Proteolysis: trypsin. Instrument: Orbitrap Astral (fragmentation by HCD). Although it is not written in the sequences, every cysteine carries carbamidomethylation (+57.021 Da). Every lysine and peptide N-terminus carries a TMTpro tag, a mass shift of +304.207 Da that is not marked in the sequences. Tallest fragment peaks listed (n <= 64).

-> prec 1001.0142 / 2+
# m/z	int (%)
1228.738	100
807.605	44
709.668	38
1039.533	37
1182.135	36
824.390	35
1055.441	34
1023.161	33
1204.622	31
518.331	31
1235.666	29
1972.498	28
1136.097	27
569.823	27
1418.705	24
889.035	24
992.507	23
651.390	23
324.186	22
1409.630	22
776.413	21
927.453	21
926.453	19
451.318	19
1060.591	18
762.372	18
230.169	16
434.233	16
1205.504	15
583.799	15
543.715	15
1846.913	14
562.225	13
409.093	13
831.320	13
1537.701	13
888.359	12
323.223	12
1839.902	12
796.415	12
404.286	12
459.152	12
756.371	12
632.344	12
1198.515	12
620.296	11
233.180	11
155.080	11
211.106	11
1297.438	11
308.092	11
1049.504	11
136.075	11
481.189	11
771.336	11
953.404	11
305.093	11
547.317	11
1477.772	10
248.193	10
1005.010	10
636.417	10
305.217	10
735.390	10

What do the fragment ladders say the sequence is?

For the precursor at m/z 1001.0142 in charge state 2+, the neutral mass is 2000.014 Da.

y series | from C-terminus | start H2O + H+ (19.018):
y1 451.318: +432.300 = K(+304.21)
y(n) 926.453: +475.135 = residues left unassigned
y(n) 1039.533: +113.080 = L/I
Between the last y ion and the whole peptide (MH+): 961.49 = residues left unassigned

The b series goes from the N-terminus, and its starting value is a proton (1.007):
b1 404.286: +403.279 = V with the terminal +304.21
b2 518.331: +114.045 = N
b4 776.413: +258.082 = tentatively E + E
b(n) 1204.622: +428.209 = residues left unassigned

b 776.413 plus y 1039.533 differs from the neutral mass plus two protons by 186.08 = W
b 1204.622 plus y 926.453 differs from the neutral mass plus two protons by 129.05 = E
b 1204.622 plus y 451.318 differs from the neutral mass plus two protons by 346.09 = residues left unassigned

Combined: VN<gap 258.082>WLE<gap 346.09>K. These steps give only the mass of each gap. Any L could be I.

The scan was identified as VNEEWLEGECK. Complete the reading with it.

258.082: EE, 258.085 by calculation
346.09: GEC[Carbamidomethyl], 346.095 by calculation
The peptide's calculated mass is 2000.017 Da.

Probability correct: 99%
Peak identities: 451.32 (y1), 926.45 (y5), 1039.53 (y6), 404.29 (b1), 518.33 (b2), 776.41 (b4), 1204.62 (b7), 992.51 (parent-NH3++), 305.22 (intact tag), 927.45 (y5 M+1)